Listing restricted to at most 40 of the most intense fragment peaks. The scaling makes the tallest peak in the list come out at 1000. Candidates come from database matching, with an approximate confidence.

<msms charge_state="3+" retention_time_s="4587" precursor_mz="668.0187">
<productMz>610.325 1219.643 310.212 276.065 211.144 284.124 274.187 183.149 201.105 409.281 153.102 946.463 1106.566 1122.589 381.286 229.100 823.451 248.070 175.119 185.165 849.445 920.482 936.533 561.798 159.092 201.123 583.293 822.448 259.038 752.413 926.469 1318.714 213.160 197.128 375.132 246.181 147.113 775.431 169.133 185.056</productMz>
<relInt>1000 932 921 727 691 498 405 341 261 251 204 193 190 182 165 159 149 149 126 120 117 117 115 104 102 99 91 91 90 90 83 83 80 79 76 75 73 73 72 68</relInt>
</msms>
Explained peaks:
175.119	y(1) +R
274.187	y(2) +V
583.293	y(5) +GHD
926.469	y(8) +TLE
1122.589	y(10) +PV
561.798	y(10)^2
1219.643	y(11) +P
610.325	y(11)^2
1318.714	y(12) +V
276.065	b(2) +DC[Carbamidomethyl]
375.132	b(3) +V
248.070	a(2)
169.133	internal VP-28
183.149	internal PL-28
185.165	internal LV-28
197.128	internal VP
201.123	internal VT
211.144	internal PL
213.160	internal LV
310.212	internal VPL
409.281	internal VPLV
Putative peptide: DC[Carbamidomethyl]VPLVVPPVTLEGHDVR
Posterior probability: 0.99
Lower-ranked matches: none in contention
Modified residues: carbamidomethylation on C2; Monoisotopic mass: 2001.0353 Da; Error: -0.5 ppm; Intensity explained: 70%; Cleavages seen: 9 of 17; Neutral mass: 2001.034 Da

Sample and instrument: Organism(s): Myxococcus xanthus DK 1622. Recorded for this sample: strain: DK1622 derivative. Proteins were digested with trypsin. Recorded on Q Exactive.